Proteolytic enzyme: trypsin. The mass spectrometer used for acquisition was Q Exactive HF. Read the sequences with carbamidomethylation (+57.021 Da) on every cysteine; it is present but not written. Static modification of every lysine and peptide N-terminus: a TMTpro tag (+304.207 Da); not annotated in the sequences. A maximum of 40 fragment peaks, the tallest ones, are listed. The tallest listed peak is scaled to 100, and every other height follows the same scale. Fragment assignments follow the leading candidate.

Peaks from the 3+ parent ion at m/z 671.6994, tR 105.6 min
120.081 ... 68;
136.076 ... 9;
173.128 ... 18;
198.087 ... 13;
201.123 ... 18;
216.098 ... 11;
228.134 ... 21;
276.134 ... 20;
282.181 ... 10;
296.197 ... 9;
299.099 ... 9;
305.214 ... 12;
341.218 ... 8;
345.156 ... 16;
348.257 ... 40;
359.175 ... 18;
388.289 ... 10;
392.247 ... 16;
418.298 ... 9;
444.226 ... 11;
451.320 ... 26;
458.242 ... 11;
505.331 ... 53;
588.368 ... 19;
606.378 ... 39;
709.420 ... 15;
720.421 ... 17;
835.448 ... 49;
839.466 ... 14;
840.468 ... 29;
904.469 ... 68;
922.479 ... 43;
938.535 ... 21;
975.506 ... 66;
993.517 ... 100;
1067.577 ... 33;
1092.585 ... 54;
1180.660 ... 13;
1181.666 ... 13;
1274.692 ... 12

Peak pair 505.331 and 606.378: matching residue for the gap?
A difference of 101.047 is observed; it matches threonine (T), residue mass 101.048.

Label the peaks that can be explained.
| m/z | ion |
|---|---|
| 392.247 | b1 |
| 505.331 | b2 |
| 606.378 | b3 |
| 720.421 | b4 |
| 835.448 | b5 |
| 922.479 | b6 |
| 993.517 | b7 |
| 1092.585 | b8 |
| 228.134 | y2-H2O |
| 588.368 | b3-H2O |
| 904.469 | b6-H2O |
| 975.506 | b7-H2O |
| 1274.692 | b10-H2O |
| 173.128 | int. LS-CO |
| 198.087 | int. TN-H2O |
| 201.123 | int. LS |
| 216.098 | int. TN |
| 276.134 | int. FQ |
| 120.081 | Imm-F |
| 305.214 | tag ion |

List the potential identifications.
SITNDSAVLSLFQSIN (near certain)

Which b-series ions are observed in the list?
b1, b2, b3, b4, b5, b6, b7 and b8.

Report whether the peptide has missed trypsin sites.
The peptide contains none.

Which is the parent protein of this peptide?
Hepatocyte growth factor-regulated tyrosine kinase substrate (Hgs, Q9JJ50), residues 431 to 446.

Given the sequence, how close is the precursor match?
The error is +0.6 ppm relative to the theoretical m/z of 671.6990.